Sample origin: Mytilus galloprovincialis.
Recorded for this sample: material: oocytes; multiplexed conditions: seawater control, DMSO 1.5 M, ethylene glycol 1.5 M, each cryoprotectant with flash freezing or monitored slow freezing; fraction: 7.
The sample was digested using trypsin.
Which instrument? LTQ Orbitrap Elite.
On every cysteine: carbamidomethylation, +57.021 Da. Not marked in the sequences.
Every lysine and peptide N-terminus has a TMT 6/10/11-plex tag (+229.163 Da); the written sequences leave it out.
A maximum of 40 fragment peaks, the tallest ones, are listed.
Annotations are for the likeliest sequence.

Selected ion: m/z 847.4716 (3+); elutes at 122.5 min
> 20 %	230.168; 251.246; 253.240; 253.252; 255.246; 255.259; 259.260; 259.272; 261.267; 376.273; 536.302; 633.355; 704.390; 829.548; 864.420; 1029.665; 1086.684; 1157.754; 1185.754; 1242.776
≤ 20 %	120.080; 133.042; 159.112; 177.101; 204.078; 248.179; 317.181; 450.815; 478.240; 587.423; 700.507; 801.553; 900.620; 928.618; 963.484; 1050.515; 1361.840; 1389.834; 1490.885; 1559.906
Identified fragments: immonium F (120.080); immonium C(cam) (133.042); cleaved tag (230.168); y_3++ (317.181); y_1 (376.273); y_2 (536.302); b_1 (587.423); y_3 (633.355); b_2 (700.507); y_4 (704.390); a_3 (801.553); b_3 (829.548); y_5 (864.420); a_4 (900.620); b_4 (928.618); y_6 (963.484); b_5 (1029.665); y_7 (1050.515); b_6 (1086.684); a_7 (1157.754); b_7 (1185.754); b_8 (1242.776); a_9 (1361.840); b_9 (1389.834); b_10 (1490.885); b_11-H2O (1559.906)
Interpretation: KIEVTGVGFTSVCAPCK (firm, 99%)
Calculated monoisotopic mass: 2539.4111 Da
Precursor mass error: -7.1 ppm
Explained intensity: 69%
Bond coverage: 16 of 16
Taxon: Mytilus galloprovincialis
Stretches of unproven order: none